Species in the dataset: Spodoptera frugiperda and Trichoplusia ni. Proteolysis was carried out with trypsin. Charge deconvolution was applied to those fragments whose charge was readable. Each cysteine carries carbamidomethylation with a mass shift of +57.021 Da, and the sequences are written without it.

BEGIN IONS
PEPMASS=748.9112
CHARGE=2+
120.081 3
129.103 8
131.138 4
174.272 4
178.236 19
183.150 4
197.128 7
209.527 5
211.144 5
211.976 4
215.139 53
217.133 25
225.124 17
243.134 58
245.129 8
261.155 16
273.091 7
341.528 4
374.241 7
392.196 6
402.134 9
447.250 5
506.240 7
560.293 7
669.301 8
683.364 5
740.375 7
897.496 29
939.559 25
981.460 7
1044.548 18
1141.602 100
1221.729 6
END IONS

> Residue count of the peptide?
12 residues long.

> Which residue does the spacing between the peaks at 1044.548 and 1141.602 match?
gap=97.054; residue=proline (P); residue mass=97.053

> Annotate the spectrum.
261.155 y2, 374.241 y3, 1044.548 y8, 1141.602 y9, 243.134 b2, 129.103 y1-H2O, 225.124 b2-H2O, 215.139 a2, 183.150 int LP-CO, 211.144 int LP, 217.133 int PF-CO, 245.129 int PF, 392.196 int PFF, 506.240 int PFFN, 669.301 int PFFNY, 120.081 Imm-F

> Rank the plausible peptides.
ELLPFFNYVINK (near certain)

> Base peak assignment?
The peak at m/z 1141.602 belongs to y9, i.e. the last 9 residues (PFFNYVINK), charge 1+.

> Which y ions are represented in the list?
y2, y3, y8 and y9.

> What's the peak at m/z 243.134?
It is b2 at m/z 243.134: the first 2 residues (EL), charge 1+.